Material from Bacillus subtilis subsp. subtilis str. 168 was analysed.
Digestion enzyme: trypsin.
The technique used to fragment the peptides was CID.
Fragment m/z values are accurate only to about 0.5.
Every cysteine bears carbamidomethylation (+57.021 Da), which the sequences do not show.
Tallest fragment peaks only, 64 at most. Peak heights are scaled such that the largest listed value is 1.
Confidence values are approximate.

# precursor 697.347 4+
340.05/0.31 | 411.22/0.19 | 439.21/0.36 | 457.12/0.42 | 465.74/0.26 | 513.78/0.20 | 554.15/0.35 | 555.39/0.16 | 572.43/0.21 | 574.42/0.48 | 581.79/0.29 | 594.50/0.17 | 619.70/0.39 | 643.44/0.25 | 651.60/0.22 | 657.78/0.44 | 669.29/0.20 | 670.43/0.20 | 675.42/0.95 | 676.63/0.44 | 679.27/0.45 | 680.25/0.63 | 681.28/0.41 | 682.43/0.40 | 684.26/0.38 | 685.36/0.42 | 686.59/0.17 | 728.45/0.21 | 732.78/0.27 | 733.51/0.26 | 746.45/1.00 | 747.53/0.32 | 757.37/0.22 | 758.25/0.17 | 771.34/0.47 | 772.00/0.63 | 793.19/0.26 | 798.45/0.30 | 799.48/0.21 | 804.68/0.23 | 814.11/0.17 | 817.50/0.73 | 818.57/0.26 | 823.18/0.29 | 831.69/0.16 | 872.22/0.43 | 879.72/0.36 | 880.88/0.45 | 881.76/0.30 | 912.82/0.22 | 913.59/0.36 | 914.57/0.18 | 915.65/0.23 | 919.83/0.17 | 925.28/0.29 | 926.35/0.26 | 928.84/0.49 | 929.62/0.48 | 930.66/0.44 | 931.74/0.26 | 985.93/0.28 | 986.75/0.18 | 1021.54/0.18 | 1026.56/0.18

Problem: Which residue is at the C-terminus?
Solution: The residue is lysine (K).

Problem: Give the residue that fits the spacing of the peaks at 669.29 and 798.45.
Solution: The distance between the peaks is 129.16, which fits the residue mass of glutamate (E), 129.04.

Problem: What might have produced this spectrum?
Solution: {"EEVVDPEDIDM(ox)LQDLVLAATNEALK": "99%"}

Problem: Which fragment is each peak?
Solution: 574.42 is y5; 669.29 is b6; 675.42 is y6; 728.45 is y7-H2O; 746.45 is y7; 747.53 is y7 isotope; 798.45 is b7; 817.50 is y8; 818.57 is y8 isotope; 823.18 is b14^2+; 879.72 is b15^2+; 880.88 is y16^2+; 1026.56 is b9

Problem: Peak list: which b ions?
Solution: b6, b7, b9, b14 and b15.

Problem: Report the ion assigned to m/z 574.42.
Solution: The ion at m/z 574.42 is y5, corresponding to the last 5 residues (NEALK), charge 1+.